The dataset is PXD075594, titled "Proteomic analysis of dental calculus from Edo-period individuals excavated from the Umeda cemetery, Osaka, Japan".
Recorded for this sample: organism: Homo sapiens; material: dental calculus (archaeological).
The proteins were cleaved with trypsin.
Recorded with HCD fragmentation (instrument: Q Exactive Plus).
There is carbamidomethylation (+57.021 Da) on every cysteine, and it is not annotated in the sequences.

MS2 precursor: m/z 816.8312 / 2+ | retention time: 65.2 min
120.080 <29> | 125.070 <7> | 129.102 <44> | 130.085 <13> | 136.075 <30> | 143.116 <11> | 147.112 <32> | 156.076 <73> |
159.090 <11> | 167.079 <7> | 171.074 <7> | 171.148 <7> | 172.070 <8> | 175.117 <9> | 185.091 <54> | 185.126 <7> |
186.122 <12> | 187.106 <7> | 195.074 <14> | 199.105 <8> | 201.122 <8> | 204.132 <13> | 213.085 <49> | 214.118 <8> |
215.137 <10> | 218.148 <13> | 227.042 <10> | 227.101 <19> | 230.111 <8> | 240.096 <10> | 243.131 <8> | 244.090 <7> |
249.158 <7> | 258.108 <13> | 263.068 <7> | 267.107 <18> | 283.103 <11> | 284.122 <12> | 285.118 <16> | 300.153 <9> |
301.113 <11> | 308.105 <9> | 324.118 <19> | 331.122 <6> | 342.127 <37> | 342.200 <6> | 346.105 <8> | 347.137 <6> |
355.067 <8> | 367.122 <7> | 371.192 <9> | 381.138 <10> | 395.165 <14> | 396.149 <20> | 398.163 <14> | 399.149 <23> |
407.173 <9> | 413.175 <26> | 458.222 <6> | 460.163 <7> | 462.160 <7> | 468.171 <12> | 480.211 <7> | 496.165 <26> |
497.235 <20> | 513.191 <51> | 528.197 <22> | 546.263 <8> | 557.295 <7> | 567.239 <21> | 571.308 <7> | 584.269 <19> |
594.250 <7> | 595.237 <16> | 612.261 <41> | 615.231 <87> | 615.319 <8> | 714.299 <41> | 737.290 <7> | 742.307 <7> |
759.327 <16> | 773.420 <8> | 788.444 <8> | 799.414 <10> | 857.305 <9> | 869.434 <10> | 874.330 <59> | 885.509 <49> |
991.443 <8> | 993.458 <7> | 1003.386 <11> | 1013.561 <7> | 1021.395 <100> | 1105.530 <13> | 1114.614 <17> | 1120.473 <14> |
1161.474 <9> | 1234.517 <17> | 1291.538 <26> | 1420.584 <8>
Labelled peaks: y1 at 156.076, y2 at 285.118, y3 at 413.175, y4 at 528.197, y5 at 615.231, y6 at 714.299, y7 at 874.330, y8 at 1021.395, y9 at 1120.473, y10 at 1234.517, y11 at 1291.538, y12 at 1420.584, b2 at 213.085, b3 at 342.127, b4 at 399.149, b5 at 513.191, b6 at 612.261, b7 at 759.327, y2-18 at 267.107, y3-18 at 395.165, y3-17 at 396.149, y7-17 at 857.305, y8-18 at 1003.386, b2-18 at 195.074, b3-18 at 324.118, b4-18 at 381.138, b5-17 at 496.165, b6-18 at 594.250, b6-17 at 595.237, b7-17 at 742.307, a2 at 185.091, internal GN at 172.070, internal NV-28 at 186.122, internal VS at 187.106, internal PE-28 at 199.105, internal NV at 214.118, internal PE at 227.101, internal QE-28 at 230.111, internal QE-18 at 240.096, internal DQ at 244.090, internal QE at 258.108, internal EGN-18 at 283.103, internal PEG at 284.122, internal EGN at 301.113, internal FC at 308.105, internal SDQ at 331.122, internal CVS at 347.137, internal PEGN at 398.163, internal VFC at 407.173, internal SDQE at 460.163, internal CVSD at 462.160, internal PEGNV at 497.235, imm(F) at 120.080
Leading candidate: DPEGNVFCVSDQEH
ID confidence: almost certain
Modifications: only the fixed ones; Elemental formula: C67H97N19O27S; Theoretical neutral mass: 1631.6522 Da; Precursor error: -2.7 ppm; Bond coverage: 12 of 13; Neutral mass: 1631.648 Da; Residues whose order the peaks leave open: D1-P2